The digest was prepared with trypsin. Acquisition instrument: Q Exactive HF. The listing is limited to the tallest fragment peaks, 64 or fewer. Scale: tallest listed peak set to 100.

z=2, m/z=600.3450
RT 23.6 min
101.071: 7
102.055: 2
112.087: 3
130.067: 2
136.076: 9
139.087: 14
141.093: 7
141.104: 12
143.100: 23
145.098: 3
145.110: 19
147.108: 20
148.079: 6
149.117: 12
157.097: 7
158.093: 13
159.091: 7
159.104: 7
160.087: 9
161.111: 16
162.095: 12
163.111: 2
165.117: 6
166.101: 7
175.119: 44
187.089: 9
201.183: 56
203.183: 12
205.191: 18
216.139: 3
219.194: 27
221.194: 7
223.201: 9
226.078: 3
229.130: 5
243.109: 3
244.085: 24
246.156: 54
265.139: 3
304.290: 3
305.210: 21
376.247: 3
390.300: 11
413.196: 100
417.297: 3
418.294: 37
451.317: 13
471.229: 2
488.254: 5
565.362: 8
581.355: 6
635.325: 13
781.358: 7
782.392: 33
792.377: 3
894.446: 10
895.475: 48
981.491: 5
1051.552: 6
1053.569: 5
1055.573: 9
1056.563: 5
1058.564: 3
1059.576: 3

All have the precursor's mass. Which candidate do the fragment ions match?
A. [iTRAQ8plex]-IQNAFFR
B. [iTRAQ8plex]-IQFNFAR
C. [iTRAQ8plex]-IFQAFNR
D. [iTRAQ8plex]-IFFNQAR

D fits best.

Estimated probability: 99%
Identified fragments: 101.071 [imm Q], 112.087 [imm R-NH3], 158.093 [y1-NH3], 175.119 [y1], 229.130 [y2-NH3], 246.156 [y2], 305.210 [tag ion], 390.300 [a1], 418.294 [b1], 471.229 [y4-NH3], 488.254 [y4], 565.362 [b2], 635.325 [y5], 782.392 [y6]